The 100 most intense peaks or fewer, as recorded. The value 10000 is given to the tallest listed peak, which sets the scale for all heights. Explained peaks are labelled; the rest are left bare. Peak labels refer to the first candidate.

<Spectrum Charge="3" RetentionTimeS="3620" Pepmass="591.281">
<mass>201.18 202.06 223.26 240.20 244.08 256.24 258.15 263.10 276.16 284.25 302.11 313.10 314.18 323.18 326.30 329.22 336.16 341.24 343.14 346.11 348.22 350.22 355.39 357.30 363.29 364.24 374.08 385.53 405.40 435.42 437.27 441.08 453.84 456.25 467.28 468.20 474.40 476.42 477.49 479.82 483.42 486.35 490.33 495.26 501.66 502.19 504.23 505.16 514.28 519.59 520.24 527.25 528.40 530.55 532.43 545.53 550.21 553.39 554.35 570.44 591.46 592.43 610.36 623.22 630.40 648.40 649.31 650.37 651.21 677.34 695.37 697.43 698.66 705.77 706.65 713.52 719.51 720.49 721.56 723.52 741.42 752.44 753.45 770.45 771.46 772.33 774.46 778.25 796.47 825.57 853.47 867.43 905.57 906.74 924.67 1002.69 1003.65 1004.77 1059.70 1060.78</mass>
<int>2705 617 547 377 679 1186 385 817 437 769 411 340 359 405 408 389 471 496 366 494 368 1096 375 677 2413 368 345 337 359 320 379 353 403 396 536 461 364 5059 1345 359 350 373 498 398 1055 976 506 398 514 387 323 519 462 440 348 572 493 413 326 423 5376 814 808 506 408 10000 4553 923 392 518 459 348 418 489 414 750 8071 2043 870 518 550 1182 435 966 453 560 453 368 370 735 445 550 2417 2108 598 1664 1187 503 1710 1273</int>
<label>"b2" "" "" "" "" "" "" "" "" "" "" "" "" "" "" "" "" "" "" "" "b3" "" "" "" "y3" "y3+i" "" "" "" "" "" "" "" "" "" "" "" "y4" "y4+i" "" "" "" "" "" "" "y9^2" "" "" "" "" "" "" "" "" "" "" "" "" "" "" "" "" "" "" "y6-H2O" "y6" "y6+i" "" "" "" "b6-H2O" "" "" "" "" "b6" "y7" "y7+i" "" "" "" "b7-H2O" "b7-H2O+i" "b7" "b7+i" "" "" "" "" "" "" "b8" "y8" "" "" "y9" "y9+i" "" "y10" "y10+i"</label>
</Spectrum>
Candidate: TVFDSYGPWAGDISTR (prob. 99%)
PTMs: none
Calculated mass: 1770.8213 Da
Intensity explained: 54%
Bonds covered: 9 of 15
Cleavage: one end was not made by the enzyme
Order not shown by the fragments: T1-V2, D4-Y6, G11-D12, S14-R16

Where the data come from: Source species: Arabidopsis thaliana. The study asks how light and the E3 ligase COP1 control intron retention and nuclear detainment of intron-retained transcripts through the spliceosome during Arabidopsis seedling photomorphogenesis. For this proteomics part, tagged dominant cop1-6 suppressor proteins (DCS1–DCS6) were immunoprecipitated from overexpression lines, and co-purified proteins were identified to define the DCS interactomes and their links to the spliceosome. Sample conditions: genotype: DCS4 overexpression (Flag tag); treatment: immunoprecipitation bait DCS4 (Flag tag). Proteolytic enzyme: trypsin. Tandem mass spectra were obtained on Orbitrap Fusion by means of HCD fragmentation. Fragments were measured at unit resolution, so match them within 0.5 m/z.